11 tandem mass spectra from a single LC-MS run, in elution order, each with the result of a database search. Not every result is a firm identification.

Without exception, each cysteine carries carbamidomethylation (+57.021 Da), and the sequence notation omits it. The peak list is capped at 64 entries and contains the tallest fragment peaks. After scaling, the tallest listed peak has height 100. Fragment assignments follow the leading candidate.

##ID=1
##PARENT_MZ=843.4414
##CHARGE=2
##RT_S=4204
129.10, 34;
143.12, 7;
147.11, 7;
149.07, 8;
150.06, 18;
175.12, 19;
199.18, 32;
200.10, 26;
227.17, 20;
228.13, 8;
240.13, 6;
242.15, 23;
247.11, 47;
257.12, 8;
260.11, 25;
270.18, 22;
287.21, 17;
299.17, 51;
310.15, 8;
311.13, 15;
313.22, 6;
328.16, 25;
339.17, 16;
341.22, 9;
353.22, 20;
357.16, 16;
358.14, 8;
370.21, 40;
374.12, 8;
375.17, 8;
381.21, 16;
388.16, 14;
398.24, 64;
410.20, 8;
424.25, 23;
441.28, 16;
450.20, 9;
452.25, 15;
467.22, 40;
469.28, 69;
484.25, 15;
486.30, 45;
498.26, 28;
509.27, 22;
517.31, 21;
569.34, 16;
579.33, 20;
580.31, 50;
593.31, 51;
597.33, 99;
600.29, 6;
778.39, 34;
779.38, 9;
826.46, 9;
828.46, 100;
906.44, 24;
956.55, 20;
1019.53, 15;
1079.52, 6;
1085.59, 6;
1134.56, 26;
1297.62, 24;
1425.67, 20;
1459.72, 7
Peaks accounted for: none made
Candidates, best first: unidentified

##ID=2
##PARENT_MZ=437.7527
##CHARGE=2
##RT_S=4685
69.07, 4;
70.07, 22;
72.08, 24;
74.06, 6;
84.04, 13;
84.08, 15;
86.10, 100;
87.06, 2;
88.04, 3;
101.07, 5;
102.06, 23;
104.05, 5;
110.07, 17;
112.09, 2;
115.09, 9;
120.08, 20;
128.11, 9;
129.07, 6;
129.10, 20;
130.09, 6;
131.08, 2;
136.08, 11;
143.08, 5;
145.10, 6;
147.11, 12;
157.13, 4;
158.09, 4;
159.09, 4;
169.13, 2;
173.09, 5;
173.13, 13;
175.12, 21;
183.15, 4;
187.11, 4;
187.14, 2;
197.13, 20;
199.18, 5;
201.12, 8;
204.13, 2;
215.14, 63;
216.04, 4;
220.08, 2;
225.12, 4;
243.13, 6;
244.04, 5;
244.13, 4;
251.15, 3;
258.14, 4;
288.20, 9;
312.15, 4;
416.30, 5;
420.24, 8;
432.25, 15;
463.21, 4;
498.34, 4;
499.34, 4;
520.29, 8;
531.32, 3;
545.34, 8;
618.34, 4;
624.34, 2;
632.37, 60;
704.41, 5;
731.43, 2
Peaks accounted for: 175.12 y1 +R; 288.20 y2 +I; 416.30 y3 +K; 545.34 y4 +E; 201.12 b2 +LS; 158.09 y1-17; 312.15 b3-18; 173.13 a2; 84.04 E-18 immonium; 84.08 K-17 immonium; 86.10 L/I immonium; 102.06 E immonium; 112.09 R-17 immonium
Candidates, best first:
* LSEEKIR, 65%
* TLDEKLR, 10%
Another sequence also explains some of the peaks.

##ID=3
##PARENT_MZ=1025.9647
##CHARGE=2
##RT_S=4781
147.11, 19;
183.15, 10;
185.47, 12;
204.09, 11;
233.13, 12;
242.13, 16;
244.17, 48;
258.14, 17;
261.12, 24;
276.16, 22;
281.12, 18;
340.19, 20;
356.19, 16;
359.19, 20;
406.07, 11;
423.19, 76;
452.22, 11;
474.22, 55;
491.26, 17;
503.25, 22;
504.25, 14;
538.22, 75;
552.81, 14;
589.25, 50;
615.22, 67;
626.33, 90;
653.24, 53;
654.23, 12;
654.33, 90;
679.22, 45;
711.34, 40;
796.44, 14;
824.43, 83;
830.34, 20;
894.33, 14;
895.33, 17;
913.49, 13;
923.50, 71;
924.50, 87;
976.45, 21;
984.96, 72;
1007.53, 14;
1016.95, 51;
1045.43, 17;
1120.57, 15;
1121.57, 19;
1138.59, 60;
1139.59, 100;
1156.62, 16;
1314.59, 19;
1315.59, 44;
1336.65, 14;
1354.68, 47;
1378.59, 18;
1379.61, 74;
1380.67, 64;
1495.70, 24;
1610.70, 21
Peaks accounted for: none made
Candidates, best first: no peptide assigned

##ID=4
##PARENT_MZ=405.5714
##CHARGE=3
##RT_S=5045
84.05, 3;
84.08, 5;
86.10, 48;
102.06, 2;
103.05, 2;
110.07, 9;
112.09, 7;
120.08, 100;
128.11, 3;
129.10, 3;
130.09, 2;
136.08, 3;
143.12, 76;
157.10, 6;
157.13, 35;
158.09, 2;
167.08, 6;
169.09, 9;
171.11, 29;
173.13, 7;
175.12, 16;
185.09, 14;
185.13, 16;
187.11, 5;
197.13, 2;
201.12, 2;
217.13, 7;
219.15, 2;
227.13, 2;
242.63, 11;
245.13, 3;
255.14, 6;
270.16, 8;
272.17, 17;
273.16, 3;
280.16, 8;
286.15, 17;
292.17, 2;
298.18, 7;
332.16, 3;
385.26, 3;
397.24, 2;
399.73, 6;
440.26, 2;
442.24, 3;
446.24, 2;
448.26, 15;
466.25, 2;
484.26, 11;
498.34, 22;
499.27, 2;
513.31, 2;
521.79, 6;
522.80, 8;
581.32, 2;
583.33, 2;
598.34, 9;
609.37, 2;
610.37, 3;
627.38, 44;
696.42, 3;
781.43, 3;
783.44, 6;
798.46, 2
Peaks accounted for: none made
Candidates, best first: none found

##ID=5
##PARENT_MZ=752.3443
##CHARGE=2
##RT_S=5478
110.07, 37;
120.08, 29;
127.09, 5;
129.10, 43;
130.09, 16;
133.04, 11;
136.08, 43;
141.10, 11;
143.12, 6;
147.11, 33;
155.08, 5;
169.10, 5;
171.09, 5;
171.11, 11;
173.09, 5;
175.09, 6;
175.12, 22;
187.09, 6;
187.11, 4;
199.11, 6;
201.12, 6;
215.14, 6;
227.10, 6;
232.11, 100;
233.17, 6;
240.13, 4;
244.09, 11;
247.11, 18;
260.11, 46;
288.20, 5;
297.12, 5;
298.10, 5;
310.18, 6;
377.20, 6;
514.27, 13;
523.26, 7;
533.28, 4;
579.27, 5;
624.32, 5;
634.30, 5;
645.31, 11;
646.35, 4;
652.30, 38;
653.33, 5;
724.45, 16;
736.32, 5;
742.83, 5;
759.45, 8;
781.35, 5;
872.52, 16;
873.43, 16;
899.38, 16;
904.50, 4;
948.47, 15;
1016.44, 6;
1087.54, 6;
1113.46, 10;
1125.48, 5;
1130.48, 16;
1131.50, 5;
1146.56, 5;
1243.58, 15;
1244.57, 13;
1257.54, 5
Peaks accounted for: none made
Candidates, best first: no confident match

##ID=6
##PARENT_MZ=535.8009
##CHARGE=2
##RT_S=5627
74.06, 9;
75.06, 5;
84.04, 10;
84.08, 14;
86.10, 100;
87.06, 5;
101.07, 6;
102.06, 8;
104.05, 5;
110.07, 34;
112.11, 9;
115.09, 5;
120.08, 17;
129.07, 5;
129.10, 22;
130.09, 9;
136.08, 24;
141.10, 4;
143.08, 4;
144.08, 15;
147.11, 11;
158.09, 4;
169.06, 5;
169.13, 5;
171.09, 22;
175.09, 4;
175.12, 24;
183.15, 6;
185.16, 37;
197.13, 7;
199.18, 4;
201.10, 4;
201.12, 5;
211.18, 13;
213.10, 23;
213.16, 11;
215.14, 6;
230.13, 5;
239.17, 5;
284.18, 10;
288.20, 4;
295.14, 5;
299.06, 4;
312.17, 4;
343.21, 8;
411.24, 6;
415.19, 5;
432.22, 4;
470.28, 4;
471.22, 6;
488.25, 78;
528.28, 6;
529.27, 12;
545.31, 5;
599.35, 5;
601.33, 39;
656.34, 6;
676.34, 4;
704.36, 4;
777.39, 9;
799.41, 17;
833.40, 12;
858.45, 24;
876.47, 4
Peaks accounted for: none made
Candidates, best first: unidentified

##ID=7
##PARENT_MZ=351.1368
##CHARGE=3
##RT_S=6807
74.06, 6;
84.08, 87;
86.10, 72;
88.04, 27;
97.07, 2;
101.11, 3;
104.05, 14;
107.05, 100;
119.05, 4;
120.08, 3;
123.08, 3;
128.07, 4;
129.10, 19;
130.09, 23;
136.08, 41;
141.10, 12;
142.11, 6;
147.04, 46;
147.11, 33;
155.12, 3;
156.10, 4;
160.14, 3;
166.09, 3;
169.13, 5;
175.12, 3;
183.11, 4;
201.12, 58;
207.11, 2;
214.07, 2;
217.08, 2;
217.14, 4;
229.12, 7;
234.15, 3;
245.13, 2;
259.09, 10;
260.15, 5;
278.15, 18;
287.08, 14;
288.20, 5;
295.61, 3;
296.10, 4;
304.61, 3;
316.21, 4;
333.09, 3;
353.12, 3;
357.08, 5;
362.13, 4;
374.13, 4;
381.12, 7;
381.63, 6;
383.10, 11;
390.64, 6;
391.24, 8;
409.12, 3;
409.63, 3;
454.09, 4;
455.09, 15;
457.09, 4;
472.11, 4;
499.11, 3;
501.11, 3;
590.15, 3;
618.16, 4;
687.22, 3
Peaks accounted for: none made
Candidates, best first: no reliable match

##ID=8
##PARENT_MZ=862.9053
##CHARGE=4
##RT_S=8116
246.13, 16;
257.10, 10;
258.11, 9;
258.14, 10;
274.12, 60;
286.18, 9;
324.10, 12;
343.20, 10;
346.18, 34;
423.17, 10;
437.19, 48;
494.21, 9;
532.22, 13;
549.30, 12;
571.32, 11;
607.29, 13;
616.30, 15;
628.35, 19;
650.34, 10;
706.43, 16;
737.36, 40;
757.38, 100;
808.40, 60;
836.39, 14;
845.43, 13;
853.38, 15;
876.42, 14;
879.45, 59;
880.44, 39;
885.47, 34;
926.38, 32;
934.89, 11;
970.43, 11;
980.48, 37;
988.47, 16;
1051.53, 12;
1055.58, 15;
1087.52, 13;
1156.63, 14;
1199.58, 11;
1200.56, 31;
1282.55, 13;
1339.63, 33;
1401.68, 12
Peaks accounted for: none made
Candidates, best first: unidentified

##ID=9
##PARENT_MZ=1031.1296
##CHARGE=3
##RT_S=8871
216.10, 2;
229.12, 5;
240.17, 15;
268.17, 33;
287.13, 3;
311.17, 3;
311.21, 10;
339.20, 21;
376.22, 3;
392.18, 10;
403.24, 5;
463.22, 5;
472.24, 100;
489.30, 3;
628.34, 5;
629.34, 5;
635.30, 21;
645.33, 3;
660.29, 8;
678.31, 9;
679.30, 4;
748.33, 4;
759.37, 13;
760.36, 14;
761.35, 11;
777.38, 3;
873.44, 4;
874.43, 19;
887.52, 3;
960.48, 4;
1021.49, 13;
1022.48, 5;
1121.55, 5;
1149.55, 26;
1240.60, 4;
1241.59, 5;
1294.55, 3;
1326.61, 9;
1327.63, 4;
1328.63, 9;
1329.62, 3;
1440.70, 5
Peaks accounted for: none made
Candidates, best first: not identified

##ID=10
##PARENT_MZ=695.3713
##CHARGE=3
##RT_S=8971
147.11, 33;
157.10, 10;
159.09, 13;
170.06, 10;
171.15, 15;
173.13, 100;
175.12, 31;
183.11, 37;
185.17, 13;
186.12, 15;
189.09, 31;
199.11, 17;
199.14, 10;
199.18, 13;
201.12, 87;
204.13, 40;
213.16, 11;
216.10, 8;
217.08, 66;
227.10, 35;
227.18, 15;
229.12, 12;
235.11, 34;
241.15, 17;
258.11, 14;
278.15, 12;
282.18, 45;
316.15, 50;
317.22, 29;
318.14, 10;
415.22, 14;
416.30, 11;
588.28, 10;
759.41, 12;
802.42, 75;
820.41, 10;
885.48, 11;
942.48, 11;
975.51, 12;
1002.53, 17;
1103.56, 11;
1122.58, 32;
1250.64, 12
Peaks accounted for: none made
Candidates, best first: no reliable match

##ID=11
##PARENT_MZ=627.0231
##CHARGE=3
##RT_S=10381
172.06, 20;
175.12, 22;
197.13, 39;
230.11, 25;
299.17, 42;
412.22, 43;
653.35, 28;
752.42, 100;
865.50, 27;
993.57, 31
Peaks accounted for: 653.35 y5; 752.42 y6 +V; 865.50 y7 +I; 993.57 y8 +Q; 230.11 b3 +TGA; 197.13 int(PV)
Candidates, best first:
* TGAFSIPVIQIVYETLK, 90%
Calculated monoisotopic mass: 1878.0503 Da
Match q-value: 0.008
Taxon: Mus musculus
Residues whose order the peaks leave open: T1-A3, F4-I9, Y13-K17

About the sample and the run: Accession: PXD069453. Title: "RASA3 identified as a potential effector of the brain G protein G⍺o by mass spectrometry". The sample was sourced from Mus musculus. Recorded for this sample: material: whole brain lysate immunoprecipitate; treatment: anti-Gαo IP, GDP; dose: 100 µM nucleotide; extract: gel plug in-gel tryptic digest. Peptides were generated by digestion with trypsin. What were the spectra measured on? Q Exactive Plus.